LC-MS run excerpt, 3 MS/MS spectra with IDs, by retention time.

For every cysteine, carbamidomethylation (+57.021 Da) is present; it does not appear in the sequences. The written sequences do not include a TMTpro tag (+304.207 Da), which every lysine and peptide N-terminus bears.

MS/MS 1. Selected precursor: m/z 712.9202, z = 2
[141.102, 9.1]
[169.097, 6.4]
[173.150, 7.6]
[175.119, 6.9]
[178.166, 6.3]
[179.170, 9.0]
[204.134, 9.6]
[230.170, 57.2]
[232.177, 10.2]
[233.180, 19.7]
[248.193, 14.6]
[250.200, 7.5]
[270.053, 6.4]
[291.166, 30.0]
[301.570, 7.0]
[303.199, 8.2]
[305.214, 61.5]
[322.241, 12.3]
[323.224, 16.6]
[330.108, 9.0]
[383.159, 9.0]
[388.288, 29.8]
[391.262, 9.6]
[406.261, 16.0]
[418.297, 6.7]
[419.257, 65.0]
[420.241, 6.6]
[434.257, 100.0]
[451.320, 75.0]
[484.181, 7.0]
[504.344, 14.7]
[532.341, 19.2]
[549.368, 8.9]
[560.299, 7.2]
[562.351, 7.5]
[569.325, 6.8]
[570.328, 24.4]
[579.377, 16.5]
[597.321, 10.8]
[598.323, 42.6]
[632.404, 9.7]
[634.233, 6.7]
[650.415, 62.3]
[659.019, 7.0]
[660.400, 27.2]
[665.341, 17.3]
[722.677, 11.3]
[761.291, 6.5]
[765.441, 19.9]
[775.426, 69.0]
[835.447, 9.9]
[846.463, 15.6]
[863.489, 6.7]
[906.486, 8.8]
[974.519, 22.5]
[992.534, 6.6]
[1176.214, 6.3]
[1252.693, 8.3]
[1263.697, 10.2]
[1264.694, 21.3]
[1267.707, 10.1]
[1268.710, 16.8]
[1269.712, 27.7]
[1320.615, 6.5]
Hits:
- NLQDAQK, probable, 90%
Precursor mass error: -1.5 ppm
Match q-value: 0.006
Protein: Semaphorin-5A (Sema5a, D3ZTD8)
Species: Rattus norvegicus
Order not fixed by the main ion series: none
Identified fragments: tag ion (305.21); a1 (391.26); b1 (419.26); y1 (451.32); a2 (504.34); b2 (532.34); y2-NH3 (562.35); y2 (579.38); a3 (632.40); y3 (650.42); b3 (660.40); y4 (765.44); b4 (775.43); b5 (846.46); b6 (974.52)

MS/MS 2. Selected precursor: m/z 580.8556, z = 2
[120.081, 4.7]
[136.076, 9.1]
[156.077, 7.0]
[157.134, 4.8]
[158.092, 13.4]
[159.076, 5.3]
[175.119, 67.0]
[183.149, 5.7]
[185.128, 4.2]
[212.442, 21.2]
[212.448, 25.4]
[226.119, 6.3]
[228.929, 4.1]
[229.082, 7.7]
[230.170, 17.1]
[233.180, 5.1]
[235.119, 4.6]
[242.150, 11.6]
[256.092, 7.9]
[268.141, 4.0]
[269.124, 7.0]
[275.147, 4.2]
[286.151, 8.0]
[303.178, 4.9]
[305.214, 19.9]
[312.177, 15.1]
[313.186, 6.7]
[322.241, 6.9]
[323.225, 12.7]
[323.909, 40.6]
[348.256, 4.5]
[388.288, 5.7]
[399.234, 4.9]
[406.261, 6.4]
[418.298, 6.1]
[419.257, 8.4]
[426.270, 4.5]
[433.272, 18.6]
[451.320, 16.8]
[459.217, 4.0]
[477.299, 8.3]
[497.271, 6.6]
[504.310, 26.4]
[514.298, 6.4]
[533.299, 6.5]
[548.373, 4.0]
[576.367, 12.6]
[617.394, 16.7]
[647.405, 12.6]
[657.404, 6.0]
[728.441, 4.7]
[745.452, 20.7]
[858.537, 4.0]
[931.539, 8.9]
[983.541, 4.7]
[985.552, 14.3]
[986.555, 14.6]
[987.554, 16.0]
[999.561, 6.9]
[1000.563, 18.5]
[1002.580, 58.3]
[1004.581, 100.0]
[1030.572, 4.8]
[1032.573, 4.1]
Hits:
- QALQLQR, probable, 90%
Precursor mass error: -2.7 ppm
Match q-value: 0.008
Order not fixed by the main ion series: none
Identified fragments: y1-NH3 (158.09); y1 (175.12); y2-NH3 (286.15); y2 (303.18); tag ion (305.21); int. ALQ (313.19); y3-NH3 (399.23); int. ALQL (426.27); b1 (433.27); b2 (504.31); b3 (617.39); y5 (657.40); y6 (728.44); b4 (745.45); b5 (858.54)

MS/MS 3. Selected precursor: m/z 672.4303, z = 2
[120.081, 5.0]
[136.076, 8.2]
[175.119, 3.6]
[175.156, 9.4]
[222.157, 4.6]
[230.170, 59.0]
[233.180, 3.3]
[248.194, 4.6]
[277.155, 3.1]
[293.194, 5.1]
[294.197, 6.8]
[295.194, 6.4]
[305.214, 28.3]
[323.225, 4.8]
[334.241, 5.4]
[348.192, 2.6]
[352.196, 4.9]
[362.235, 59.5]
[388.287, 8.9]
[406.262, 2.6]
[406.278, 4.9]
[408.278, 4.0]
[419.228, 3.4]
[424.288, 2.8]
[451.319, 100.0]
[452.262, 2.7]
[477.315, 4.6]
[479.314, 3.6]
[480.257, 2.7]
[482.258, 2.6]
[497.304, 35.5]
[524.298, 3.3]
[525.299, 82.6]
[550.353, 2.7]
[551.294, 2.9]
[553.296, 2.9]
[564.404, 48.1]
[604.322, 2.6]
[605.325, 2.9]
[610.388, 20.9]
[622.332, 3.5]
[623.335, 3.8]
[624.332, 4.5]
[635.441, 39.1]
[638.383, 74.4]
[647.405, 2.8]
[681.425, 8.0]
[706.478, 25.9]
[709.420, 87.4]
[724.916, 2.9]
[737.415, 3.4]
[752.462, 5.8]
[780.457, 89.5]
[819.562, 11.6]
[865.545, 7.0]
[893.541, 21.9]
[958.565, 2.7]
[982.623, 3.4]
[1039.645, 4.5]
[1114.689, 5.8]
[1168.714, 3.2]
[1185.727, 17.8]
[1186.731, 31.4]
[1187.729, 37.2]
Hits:
- GYLAAIK, probable, 90%
Precursor mass error: -0.7 ppm
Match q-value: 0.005
Protein: Amphiphysin (Amph, O08838)
Species: Rattus norvegicus
Order not fixed by the main ion series: none
Identified fragments: Imm-Y (136.08); int. YL (277.16); tag ion (305.21); a1 (334.24); int. YLA (348.19); b1 (362.24); int. YLAA (419.23); y1 (451.32); a2 (497.30); b2 (525.30); y2 (564.40); a3 (610.39); y3 (635.44); b3 (638.38); a4 (681.43); y4 (706.48); b4 (709.42); a5 (752.46); b5 (780.46); y5 (819.56); a6 (865.55); b6 (893.54); y6 (982.62)

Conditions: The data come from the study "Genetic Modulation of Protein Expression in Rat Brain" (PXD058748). The biological material was derived from Rattus norvegicus. Experimental condition: material: whole brain. The sample was digested using trypsin. Instrument: Orbitrap Fusion; fragmentation: HCD.